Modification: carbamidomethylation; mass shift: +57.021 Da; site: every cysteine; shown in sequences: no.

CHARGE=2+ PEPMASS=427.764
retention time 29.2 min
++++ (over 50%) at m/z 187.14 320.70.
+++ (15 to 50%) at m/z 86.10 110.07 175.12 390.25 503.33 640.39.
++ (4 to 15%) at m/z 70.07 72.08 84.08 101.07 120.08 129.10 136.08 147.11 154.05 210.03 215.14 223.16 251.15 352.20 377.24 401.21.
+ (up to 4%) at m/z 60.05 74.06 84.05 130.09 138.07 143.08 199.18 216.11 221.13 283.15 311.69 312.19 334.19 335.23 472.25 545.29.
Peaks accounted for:
immonium S	60.05
a1	74.06
immonium K-NH3	84.08
immonium L/I	86.10
immonium H	110.07
y1	175.12
a2	187.14
b2	215.14
int IH-CO	223.16
int IH	251.15
y5-H2O^2+	311.69
y5-NH3^2+	312.19
y5^2+	320.70
b3-H2O	334.19
b3	352.20
y6^2+	377.24
y3	390.25
y4	503.33
y5	640.39
ID: TIHLSKR
Probability: 0.98
PTMs: none | Monoisotopic mass: 853.5134 Da | Explained intensity: 77% | Backbone bonds with an ion: 5 of 6 | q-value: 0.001 | Source protein: 60S ribosomal protein L31 (Esi_0141_0063, D8LF70) | Protein positions: 16-22

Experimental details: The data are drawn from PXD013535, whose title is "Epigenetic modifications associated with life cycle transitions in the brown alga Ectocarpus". Sampled organism(s): Ectocarpus siliculosus. Experimental condition: strain: Ec32; material: histones from isolated nuclei; extract: acid-extracted histones, SDS-PAGE gel band, protease digest. Protease: trypsin. Run on Q Exactive HF-X, fragmented with HCD.